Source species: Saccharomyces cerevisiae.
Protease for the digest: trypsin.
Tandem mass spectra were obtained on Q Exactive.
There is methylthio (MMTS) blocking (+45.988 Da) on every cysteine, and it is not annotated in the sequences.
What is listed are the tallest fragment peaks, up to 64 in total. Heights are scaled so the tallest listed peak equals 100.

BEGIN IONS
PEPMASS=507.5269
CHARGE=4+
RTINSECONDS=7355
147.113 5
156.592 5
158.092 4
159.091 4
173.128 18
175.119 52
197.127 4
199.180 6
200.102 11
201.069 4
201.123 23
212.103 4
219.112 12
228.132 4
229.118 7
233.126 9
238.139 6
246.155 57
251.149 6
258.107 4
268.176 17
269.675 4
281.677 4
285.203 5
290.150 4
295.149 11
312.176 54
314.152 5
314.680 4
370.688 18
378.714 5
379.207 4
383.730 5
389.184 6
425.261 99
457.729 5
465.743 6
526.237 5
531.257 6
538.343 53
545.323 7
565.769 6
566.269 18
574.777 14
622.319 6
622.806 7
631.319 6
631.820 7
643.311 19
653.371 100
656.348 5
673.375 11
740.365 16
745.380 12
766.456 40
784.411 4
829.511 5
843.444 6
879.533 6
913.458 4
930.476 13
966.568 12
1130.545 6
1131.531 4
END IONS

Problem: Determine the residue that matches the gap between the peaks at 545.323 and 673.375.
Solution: Difference 128.052, in line with glutamine (Q) (residue mass 128.059).

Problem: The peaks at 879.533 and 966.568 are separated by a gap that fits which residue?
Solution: Peak-to-peak difference 87.035; matches serine (S), residue mass 87.032.

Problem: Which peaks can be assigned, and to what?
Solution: 653.37 is y5, 425.26 is y3, 312.18 is y2, 538.34 is y4, 175.12 is y1, 766.46 is y6, 201.12 is int. SL, 566.27 is b9-NH3²⁺, 173.13 is int. SL-CO, 268.18 is b2-NH3, 574.78 is b9²⁺, 930.48 is b7, 745.38 is b12²⁺, 966.57 is y8, 673.38 is b5, 295.15 is y2-NH3, 631.82 is b10²⁺+i, 622.81 is b10-NH3²⁺, 229.12 is int. LD, 545.32 is b4, 251.15 is int. LH, 879.53 is y7, 465.74 is b7²⁺, 622.32 is b10-H2O²⁺, 389.18 is int. PYQ, 565.77 is b9-H2O²⁺, 531.26 is b8²⁺, 1130.55 is b9-H2O, 631.32 is b10²⁺, 383.73 is y6²⁺, 285.20 is b2, 656.35 is b5-NH3, 156.59 is y2²⁺, 258.11 is int. QE, 784.41 is b6-NH3, 269.68 is y4²⁺, 158.09 is y1-NH3, 1131.53 is b9-NH3, 913.46 is b7-NH3

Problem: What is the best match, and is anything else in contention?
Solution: KRPYQQEMSLLDILHR [0.99]

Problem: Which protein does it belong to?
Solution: Transcriptional regulatory protein SIN3 (SIN3, P22579), residues 1056 to 1071.

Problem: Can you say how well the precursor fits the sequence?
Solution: m/z (calc) = 507.5268; error = +0.1 ppm.